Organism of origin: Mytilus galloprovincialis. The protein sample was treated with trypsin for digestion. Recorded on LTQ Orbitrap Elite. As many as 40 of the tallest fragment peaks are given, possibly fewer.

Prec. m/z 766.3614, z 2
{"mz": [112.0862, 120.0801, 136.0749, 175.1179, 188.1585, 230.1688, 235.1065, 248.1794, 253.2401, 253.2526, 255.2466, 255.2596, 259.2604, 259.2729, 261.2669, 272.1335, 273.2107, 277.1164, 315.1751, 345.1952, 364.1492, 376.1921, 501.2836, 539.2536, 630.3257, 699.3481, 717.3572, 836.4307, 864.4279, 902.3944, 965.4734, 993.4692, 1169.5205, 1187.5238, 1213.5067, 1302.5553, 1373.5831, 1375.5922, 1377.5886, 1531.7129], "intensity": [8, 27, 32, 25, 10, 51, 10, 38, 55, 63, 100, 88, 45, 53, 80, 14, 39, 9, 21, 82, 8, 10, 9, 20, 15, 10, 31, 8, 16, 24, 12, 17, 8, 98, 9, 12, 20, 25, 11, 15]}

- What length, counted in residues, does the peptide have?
  12 residues in total.

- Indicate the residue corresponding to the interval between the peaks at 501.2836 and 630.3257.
  Spacing 129.0421 -> glutamate (E), residue mass 129.0426.

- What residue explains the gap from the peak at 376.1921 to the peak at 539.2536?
  The gap comes to 163.0615. The residue that fits is tyrosine (Y), residue mass 163.0633.

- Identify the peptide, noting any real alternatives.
  [TMT6plex]-N[Deamidated]GVESFEYSGGR - 0.99

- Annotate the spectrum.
  - y1, 175.12
- y4, 376.19
- y5, 539.25
- y8, 902.39
- y11, 1187.52
- b1, 345.20
- b3, 501.28
- b4, 630.33
- b5, 717.36
- b6, 864.43
- b7, 993.47
- y3-NH3, 272.13
- y11-H2O, 1169.52
- b5-H2O, 699.35
- a6, 836.43
- a7, 965.47
- p, 1531.71
- int. ESF, 364.15
- Imm-R-NH3, 112.09
- Imm-F, 120.08
- Imm-Y, 136.07
- cleaved tag, 230.17

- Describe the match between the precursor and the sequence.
  The computed m/z is 766.3649; the error is therefore -4.6 ppm.

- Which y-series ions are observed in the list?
  y1, y4, y5, y8 and y11.

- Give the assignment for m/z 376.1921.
  m/z 376.1921: y4, the last 4 residues (SGGR), charge 1+.

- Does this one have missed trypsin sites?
  There are none.